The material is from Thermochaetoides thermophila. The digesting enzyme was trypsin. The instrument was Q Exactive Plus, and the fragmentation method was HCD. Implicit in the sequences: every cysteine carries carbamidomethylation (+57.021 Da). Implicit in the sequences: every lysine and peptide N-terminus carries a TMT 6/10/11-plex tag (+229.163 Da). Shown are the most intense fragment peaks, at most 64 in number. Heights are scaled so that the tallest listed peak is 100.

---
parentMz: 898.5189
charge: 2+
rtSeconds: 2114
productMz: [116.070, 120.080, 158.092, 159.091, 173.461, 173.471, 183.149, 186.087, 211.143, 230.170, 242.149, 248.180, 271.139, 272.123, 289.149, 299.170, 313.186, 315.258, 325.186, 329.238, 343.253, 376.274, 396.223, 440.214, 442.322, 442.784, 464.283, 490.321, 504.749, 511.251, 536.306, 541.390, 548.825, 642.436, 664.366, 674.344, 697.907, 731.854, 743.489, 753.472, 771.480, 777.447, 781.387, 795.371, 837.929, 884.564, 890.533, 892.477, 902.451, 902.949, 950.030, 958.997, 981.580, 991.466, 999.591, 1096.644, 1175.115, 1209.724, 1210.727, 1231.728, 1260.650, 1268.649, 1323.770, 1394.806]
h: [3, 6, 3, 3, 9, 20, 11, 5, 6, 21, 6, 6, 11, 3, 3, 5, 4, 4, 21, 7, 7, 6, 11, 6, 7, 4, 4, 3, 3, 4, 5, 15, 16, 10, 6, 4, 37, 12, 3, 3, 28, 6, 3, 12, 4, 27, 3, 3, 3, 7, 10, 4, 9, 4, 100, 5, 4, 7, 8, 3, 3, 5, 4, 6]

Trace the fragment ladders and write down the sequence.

With m/z 898.5189 and charge 2+, the precursor has a neutral mass of 1795.023 Da.

b series, N-terminal end first, starting from the mass of a proton (1.007):
b1 329.238: +328.231 = V with the terminal +229.16
b2 442.322: +113.084 = L/I
b3 541.390: +99.068 = V
b4 642.436: +101.046 = T
b5 771.480: +129.044 = E
b6 884.564: +113.084 = L/I
b7 999.591: +115.027 = D
b8 1096.644: +97.053 = P
b9 1209.724: +113.080 = L/I
b10 1323.770: +114.046 = N
b11 1394.806: +71.036 = A
Interval from the last b ion to the full peptide (MH+ less H2O): 383.21 = a gap of unknown composition

The steps fix VLVTELDPLNA<gap 383.21>, where a mass stands for residues that they leave open. Leu and Ile weigh the same, so both are written L.

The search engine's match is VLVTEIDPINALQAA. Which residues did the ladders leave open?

383.21 = LQAA (calculated 383.217)
Peptide mass: 1795.029 Da (calculated).

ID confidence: firm
What each peak is: 999.591 is b7 | 771.480 is b5 | 884.564 is b6 | 230.170 is tag ion | 325.186 is int(PIN) | 541.390 is b3 | 396.223 is int(PINA) | 271.139 is y3-H2O | 642.436 is b4 | 981.580 is b7-H2O | 1210.727 is b9 isotope | 1209.724 is b9 | 329.238 is b1 | 442.322 is b2 | 440.214 is int(DPIN) | 1394.806 is b11 | 299.170 is int(INA) | 1096.644 is b8 | 1323.770 is b10 | 313.186 is int(ALQ) | 743.489 is a5 | 272.123 is y3-NH3 | 289.149 is y3 | 753.472 is b5-H2O